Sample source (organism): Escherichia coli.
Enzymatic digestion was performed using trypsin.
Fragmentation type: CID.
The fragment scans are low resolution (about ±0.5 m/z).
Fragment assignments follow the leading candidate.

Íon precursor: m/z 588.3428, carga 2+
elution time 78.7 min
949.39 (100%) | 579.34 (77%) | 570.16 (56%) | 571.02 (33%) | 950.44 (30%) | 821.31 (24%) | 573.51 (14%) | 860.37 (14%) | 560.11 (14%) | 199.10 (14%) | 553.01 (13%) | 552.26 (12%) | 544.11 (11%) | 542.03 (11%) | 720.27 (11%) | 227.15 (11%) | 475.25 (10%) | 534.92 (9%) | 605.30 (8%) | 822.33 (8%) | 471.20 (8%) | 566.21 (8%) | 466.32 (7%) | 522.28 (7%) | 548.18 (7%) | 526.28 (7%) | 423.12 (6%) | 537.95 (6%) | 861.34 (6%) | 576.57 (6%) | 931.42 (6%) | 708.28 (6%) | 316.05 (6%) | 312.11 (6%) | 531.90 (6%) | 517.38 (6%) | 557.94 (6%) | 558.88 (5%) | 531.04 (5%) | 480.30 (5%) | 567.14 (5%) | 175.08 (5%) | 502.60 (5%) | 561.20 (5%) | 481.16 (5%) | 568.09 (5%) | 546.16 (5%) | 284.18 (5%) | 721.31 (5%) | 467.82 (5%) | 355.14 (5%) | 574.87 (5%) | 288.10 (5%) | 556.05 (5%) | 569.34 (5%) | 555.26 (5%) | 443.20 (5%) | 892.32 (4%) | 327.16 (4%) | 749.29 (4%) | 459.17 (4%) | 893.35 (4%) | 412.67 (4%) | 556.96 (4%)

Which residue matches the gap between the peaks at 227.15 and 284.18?
Taking the difference yields 57.03, in agreement with glycine (G), residue mass 57.02.

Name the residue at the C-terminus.
R, that is, arginine.

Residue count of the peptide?
A total of 11 residues.

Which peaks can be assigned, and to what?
[(949.39, "y9"), (579.34, "p-H2O 2+"), (950.44, "y9 isotope"), (821.31, "y7"), (860.37, "a9"), (199.10, "a2"), (720.27, "y6"), (227.15, "b2"), (475.25, "y9 2+"), (605.30, "y5"), (822.33, "y7 isotope"), (548.18, "y4"), (931.42, "y9-H2O"), (175.08, "y1"), (284.18, "b3"), (721.31, "y6 isotope"), (355.14, "b4"), (288.10, "y2"), (892.32, "y8"), (327.16, "a4")]

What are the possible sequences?
LIGATDGFILR, 99%

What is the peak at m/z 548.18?
The annotation at m/z 548.18 is y4, which stands for the last 4 residues (FILR), charge 1+.

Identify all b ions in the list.
b2, b3 and b4.

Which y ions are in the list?
y1, y2, y4, y5, y6, y7, y8 and y9.